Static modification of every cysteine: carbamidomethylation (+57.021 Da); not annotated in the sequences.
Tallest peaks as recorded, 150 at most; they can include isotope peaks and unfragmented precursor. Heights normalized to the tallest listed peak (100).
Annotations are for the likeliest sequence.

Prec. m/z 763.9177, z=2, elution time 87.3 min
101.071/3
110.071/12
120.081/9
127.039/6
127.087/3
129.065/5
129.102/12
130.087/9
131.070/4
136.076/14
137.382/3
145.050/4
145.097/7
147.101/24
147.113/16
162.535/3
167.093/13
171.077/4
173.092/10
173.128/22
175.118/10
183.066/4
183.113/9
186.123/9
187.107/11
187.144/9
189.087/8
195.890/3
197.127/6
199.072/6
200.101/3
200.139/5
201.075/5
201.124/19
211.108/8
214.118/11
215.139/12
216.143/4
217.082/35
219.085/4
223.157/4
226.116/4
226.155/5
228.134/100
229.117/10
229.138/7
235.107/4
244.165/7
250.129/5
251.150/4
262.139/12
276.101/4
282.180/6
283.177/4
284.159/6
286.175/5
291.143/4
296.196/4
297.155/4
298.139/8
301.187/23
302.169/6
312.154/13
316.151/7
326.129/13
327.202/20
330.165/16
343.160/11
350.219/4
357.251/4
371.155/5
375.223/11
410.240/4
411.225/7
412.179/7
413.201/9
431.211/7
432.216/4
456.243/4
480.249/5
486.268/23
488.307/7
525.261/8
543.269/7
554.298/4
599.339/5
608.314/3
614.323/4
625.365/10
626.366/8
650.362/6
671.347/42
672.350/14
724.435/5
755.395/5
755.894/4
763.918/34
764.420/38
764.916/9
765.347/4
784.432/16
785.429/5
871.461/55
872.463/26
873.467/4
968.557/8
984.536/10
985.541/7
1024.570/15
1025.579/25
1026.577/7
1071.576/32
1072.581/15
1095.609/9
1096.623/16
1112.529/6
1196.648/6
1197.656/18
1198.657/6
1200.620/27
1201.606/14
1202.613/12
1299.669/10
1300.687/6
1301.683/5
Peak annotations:
101.071  Q immonium
129.102  y1-H2O
130.087  y1-NH3
147.113  y1
200.139  a2
211.108  b2-NH3
226.155  y2-H2O
228.134  b2
229.138  b2 isotope
244.165  y2
283.177  y3-H2O
284.159  y3-NH3
298.139  int(VES-H2O)
301.187  y3
312.154  int(ESI-H2O)
316.151  int(VES)
327.202  b3
330.165  int(ESI)
343.160  int(NVE)
456.243  b4
486.268  y5
525.261  b5-H2O
543.269  b5
614.323  y6
671.347  y7
672.350  y7 isotope
755.395  parent-NH3 2+
755.894  parent-NH3 2+ isotope
784.432  y8
785.429  y8 isotope
871.461  y9
872.463  y9 isotope
873.467  y9 2nd isotope
984.536  y10
985.541  y10 isotope
1071.576  y11
1072.581  y11 isotope
1200.620  y12
Candidates, best first:
#1 INVESISLGQGQGPK: 0.99
Modifications: none
Theoretical neutral mass: 1525.8100 Da
Precursor error: +7.1 ppm
Matched intensity: 44%
Source protein: Dynein axonemal heavy chain 7 (CHLRE_05g244250v5, A0A2K3DSC5)
Organism: Chlamydomonas reinhardtii
Neutral mass: 1525.821 Da

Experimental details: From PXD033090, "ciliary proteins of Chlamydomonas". Organism(s): Chlamydomonas reinhardtii. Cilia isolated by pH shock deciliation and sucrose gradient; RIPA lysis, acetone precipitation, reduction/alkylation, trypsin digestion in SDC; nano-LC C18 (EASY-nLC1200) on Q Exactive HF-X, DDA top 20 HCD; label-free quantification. The sample: strain: 21gr (CC-1690, mt+); genotype: wild type; material: cilia. Digestion protease: trypsin. Dissociation method: HCD.